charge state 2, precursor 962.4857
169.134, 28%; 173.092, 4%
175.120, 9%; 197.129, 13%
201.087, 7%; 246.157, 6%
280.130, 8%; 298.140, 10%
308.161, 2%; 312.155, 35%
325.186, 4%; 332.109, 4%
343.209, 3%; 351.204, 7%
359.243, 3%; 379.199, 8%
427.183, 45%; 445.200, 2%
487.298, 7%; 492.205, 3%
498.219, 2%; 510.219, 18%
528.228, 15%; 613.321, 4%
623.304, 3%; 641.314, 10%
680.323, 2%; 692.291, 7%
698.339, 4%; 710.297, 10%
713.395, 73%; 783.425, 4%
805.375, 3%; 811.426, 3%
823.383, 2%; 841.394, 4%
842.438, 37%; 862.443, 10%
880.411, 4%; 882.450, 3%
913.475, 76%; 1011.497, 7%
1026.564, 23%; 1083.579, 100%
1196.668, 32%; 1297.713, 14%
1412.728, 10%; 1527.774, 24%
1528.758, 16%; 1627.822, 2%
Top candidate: EAPVDDTLGLAEPEQLAR [0.99]
Elemental formula: C82H134N22O31
Calculated mass: 1922.9585 Da
Bonds covered: 15 of 17
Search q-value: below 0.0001
Protein: Peptidase U62, modulator of DNA gyrase (Pden_2687, A1B5I0)
Location: 92-109
Species: Paracoccus denitrificans
Neutral mass: 1922.957 Da
Order taken from the database: E1-A2, P13-E14
Ions assigned: [(175.120, "y1"), (246.157, "y2"), (359.243, "y3"), (487.298, "y4"), (713.395, "y6"), (842.438, "y7"), (913.475, "y8"), (1026.564, "y9"), (1083.579, "y10"), (1196.668, "y11"), (1297.713, "y12"), (1412.728, "y13"), (1527.774, "y14"), (862.443, "y16++"), (201.087, "b2"), (298.140, "b3"), (841.394, "b8"), (1011.497, "b10"), (280.130, "b3-H2O"), (379.199, "b4-H2O"), (710.297, "b7-H2O"), (823.383, "b8-H2O"), (880.411, "b9-H2O"), (173.092, "a2"), (169.134, "int. PV-CO"), (197.129, "int. PV"), (312.155, "int. PVD"), (332.109, "int. DDT"), (427.183, "int. PVDD"), (528.228, "int. PVDDT"), (641.314, "int. PVDDTL")]

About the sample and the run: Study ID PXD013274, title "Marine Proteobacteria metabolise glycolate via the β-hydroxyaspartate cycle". Taxon: Paracoccus denitrificans PD1222. The sample was digested using trypsin. MS instrument: Q Exactive.